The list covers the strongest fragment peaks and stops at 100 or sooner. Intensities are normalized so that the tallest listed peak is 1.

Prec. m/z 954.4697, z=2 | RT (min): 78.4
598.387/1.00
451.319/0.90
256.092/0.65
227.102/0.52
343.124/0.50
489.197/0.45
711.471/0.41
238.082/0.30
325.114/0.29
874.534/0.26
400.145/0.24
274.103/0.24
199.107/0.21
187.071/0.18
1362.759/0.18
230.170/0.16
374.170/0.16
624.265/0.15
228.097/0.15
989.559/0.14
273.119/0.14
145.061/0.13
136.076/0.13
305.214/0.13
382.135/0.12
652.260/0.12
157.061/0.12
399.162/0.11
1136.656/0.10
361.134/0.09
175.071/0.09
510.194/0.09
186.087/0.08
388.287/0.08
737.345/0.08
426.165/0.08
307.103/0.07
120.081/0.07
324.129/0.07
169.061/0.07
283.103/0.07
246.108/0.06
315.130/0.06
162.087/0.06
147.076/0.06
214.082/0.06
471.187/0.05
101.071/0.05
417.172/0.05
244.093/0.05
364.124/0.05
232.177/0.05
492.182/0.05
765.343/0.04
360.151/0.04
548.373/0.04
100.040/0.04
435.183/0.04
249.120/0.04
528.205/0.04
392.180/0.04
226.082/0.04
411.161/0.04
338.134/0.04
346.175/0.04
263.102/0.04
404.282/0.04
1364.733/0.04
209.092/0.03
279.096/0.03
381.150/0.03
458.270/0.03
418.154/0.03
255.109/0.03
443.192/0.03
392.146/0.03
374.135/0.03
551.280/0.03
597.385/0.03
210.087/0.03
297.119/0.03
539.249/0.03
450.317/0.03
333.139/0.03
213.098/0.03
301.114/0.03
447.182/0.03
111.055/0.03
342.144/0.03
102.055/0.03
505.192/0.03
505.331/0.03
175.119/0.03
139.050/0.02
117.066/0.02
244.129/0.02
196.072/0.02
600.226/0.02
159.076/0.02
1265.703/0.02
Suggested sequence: [Acetyl]-GSSSGQPEFDYLFK[TMTpro]
Reliability: firm
Other candidates: none
Precursor mass error: -1.3 ppm
Intensity explained: 70%
Measured neutral mass: 1906.925 Da
Residues whose order the peaks leave open: Q6-F9
Peak annotations: b1+ at 100.040 | Q immonium at 101.071 | E immonium at 102.055 | int SG-CO at 117.066 | F immonium at 120.081 | Y immonium at 136.076 | int SG at 145.061 | int SS-CO at 147.076 | int SS-H2O at 157.061 | a2+ at 159.076 | b2-H2O+ at 169.061 | int SS at 175.071 | int GQ at 186.087 | b2+ at 187.071 | int PE-CO at 199.107 | int PE-H2O at 209.092 | int PE at 227.102 | a3+ at 246.108 | int SGQ-H2O at 255.109 | b3-H2O+ at 256.092 | int FD at 263.102 | int SGQ at 273.119 | b3+ at 274.103 | int DY at 279.096 | cleaved tag at 305.214 | a4+ at 333.139 | b4-H2O+ at 343.124 | int SSGQ at 360.151 | b4+ at 361.134 | int EFD-H2O at 374.135 | int PEF at 374.170 | int EFD at 392.146 | int DYL at 392.180 | b5-H2O+ at 400.145 | b5+ at 418.154 | int FDY at 426.165 | y1+ at 451.319 | int PEFD at 489.197 | b6-H2O+ at 528.205 | int FDYL at 539.249 | y2+ at 598.387 | int PEFDY at 652.260 | y3+ at 711.471 | int PEFDYL at 765.343 | y4+ at 874.534 | y5+ at 989.559

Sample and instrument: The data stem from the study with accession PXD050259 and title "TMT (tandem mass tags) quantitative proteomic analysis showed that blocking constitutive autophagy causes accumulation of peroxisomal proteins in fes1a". This one is from Arabidopsis thaliana. Experimental condition: material: seedlings; medium: MS solid medium. Enzyme used for proteolysis: trypsin. For these measurements the instrument was Q Exactive HF and fragmentation was done by HCD.